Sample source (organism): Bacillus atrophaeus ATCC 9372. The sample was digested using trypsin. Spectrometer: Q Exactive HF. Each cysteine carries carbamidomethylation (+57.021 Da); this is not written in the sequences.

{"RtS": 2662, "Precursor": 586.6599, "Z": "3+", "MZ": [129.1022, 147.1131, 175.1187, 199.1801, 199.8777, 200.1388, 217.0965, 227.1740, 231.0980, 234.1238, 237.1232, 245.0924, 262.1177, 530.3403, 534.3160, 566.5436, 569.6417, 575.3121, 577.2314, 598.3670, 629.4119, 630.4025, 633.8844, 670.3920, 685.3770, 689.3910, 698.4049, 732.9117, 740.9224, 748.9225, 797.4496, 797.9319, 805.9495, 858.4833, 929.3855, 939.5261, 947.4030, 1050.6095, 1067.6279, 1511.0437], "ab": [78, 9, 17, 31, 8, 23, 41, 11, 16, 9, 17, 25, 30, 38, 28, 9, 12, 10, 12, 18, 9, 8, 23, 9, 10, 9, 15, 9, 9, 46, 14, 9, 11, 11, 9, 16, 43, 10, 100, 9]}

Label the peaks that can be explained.
129.10 y1-H2O, 147.11 y1, 200.14 y3-NH3^2, 231.10 int TE, 234.12 a2, 245.09 b2-NH3, 262.12 b2, 530.34 y4, 534.32 y9^2, 598.37 y10^2, 629.41 y5, 633.88 y11^2, 689.39 y12-H2O^2, 698.40 y12^2, 748.92 y13^2, 805.95 y14^2, 1050.61 y9-NH3, 1067.63 y9

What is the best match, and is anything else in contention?
1. FNTEAKPLNNVNIRK | confident, 99%

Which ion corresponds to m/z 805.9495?
m/z 805.9495 is y14^2: the last 14 residues (NTEAKPLNNVNIRK), charge 2+.

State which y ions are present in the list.
y1, y4, y5, y9, y10, y11, y12, y13 and y14.